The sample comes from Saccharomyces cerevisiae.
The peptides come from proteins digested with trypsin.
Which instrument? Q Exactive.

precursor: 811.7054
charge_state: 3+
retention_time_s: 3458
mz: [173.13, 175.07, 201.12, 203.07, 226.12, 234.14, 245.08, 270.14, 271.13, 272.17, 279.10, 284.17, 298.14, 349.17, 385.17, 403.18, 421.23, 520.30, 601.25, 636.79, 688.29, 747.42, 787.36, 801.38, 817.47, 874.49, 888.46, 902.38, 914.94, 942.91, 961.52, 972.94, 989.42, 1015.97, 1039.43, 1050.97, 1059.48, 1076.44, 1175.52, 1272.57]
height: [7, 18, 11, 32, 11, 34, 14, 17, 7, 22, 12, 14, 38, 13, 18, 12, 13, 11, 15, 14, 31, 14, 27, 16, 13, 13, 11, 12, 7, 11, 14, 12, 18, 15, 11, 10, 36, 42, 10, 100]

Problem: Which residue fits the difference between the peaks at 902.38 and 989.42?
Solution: The distance between the peaks is 87.04, which fits the residue mass of serine (S), 87.03.

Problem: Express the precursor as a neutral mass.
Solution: (m/z − 1.00728) × 3 = 2432.094 Da.

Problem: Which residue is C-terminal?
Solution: K (lysine).

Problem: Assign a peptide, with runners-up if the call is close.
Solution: N(+0.98)SLSSDNLSNKPVSSDVSHDDSK
Chance of being right: 0.98

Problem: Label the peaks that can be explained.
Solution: 173.13: int SL-CO, 175.07: a2, 201.12: int SL, 203.07: b2, 234.14: y2, 298.14: b3-H2O, 349.17: y3, 385.17: b4-H2O, 403.18: b4, 601.25: y5, 636.79: y12++, 688.29: y6, 787.36: y7, 801.38: y15++, 902.38: y8, 914.94: y17++, 989.42: y9, 1015.97: y19++, 1050.97: y20-NH3++, 1059.48: y20++, 1076.44: y10, 1175.52: y11, 1272.57: y12

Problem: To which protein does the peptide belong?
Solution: Arrestin-related trafficking adapter 6 (ALY1, P36117), residues 181 to 203.

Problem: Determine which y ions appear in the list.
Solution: y2, y3, y5, y6, y7, y8, y9, y10, y11, y12, y15, y17, y19 and y20.

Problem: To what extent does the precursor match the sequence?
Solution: The calculated value is m/z 811.7052, and the resulting error is +0.2 ppm.